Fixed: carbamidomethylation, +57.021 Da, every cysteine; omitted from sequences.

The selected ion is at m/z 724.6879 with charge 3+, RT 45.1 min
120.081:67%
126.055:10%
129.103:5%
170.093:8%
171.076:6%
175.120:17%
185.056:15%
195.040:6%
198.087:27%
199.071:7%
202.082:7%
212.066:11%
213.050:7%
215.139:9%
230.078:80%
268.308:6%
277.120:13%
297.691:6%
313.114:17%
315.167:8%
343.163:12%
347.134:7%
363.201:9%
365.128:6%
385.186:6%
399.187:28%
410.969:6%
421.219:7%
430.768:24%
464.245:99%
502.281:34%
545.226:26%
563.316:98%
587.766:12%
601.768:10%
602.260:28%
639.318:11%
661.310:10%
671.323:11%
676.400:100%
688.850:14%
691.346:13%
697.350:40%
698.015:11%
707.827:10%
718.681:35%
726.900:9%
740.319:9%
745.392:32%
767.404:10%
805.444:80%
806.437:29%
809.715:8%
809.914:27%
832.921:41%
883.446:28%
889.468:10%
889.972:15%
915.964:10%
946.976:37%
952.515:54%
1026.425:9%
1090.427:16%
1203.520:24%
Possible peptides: {"QSDIM[Oxidation]MRDNLFEIVTTSR": "50%", "QSDIMM[Oxidation]RDNLFEIVTTSR": "40%"}
Localization is not certain.
From protein: Pleckstrin homology domain-containing family A member 1 (PLEKHA1, Q9HB21) | Species: Homo sapiens | Precursor neutral mass: 2171.042 Da
Assignments, assuming the first:
175.12,y1
363.20,y3
464.25,y4
563.32,y5
676.40,y6
805.44,y7
952.52,y8
639.32,y11-NH3++
198.09,b2-H2O
199.07,b2-NH3
313.11,b3-H2O
1090.43,b9-NH3
545.23,b9-H2O++
1203.52,b10-NH3
601.77,b10-H2O++
602.26,b10-NH3++
740.32,b12-NH3++
718.68,precursor-H2O+++
202.08,internal DN-CO
230.08,internal DN
277.12,internal FE
343.16,internal DNL
120.08,imm F

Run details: The material is from Homo sapiens. Proteins were proteolysed with trypsin. Frag. method: HCD.